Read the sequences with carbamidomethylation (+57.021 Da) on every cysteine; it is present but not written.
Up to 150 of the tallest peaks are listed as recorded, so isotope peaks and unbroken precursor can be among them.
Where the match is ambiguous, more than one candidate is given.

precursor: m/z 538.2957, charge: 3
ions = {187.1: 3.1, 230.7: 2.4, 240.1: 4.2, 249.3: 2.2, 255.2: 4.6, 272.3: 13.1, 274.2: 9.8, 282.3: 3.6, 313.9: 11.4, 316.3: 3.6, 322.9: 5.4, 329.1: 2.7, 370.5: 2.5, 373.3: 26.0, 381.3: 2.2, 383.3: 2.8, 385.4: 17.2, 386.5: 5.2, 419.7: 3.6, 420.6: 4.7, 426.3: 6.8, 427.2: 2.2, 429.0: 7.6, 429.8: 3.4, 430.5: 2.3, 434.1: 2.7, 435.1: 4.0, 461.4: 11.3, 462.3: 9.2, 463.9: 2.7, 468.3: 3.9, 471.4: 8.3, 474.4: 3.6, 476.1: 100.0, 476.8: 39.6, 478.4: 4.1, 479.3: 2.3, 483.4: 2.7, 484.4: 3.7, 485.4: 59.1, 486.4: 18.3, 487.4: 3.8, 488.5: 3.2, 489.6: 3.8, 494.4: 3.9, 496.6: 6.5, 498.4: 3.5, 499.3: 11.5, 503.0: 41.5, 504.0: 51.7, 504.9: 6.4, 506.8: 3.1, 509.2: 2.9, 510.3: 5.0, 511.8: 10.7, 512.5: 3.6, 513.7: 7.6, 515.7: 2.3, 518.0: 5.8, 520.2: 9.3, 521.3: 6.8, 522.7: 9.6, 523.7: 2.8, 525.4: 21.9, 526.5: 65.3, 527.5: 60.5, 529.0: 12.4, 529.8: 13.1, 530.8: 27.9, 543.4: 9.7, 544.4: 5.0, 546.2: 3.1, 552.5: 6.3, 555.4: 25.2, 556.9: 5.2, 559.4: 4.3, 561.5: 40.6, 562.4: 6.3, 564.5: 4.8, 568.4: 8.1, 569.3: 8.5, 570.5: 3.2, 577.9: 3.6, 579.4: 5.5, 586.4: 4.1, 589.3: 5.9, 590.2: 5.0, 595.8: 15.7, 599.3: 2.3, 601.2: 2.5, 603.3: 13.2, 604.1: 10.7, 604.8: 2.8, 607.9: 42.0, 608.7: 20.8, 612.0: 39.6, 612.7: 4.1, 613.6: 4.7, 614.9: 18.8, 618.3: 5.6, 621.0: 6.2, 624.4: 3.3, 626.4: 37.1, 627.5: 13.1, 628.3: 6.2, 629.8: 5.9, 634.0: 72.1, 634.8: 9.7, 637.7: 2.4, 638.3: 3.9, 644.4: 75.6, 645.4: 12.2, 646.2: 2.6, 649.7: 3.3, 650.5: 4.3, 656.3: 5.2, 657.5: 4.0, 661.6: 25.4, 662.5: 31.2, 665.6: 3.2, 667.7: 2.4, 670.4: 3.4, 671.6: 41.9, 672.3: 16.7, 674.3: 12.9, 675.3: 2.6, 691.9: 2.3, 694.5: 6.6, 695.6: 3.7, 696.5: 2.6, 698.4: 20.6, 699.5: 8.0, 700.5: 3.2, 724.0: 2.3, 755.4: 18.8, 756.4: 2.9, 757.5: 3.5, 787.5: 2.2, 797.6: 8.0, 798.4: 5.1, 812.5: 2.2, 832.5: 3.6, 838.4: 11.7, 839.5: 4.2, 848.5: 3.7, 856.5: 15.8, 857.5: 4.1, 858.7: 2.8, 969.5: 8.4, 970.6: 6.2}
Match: LCVPVGETITGTLPR 99%
PTMs: only the fixed ones
Chemical formula: C70H121N19O22S
Calculated monoisotopic mass: 1611.8654 Da
Mass error: -0.1 ppm
Share of listed intensity explained: 31%
Backbone bonds with an ion: 11 of 14
Peaks accounted for: 644.4 is y6; 485.4 is b9++; 671.6 is b13++; 626.4 is b6; 662.5 is b13-H2O++; 373.3 is b3; 661.6 is y13-H2O++; 555.4 is b11-H2O++; 525.4 is y5-H2O; 614.9 is b12++; 755.4 is b7; 486.4 is y4; 385.4 is y3; 856.5 is b8; 272.3 is y2; 627.5 is b6 M+1; 645.4 is y6 M+1; 274.2 is b2; 543.4 is y5; 569.3 is b5; 969.5 is b9; 386.5 is y3 M+1; 857.5 is b8 M+1; 487.4 is y4 M+1; 757.5 is y7; 570.5 is b5 M+1; 756.4 is b7 M+1

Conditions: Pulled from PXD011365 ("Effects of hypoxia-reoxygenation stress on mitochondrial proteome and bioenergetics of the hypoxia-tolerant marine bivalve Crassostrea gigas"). Material from Magallana gigas was analysed. Experimental condition: material: gill mitochondria; extract: phosphoprotein-enriched mitochondrial proteins. The peptides come from proteins digested with trypsin. Fragments were measured at unit resolution, so match them within 0.5 m/z.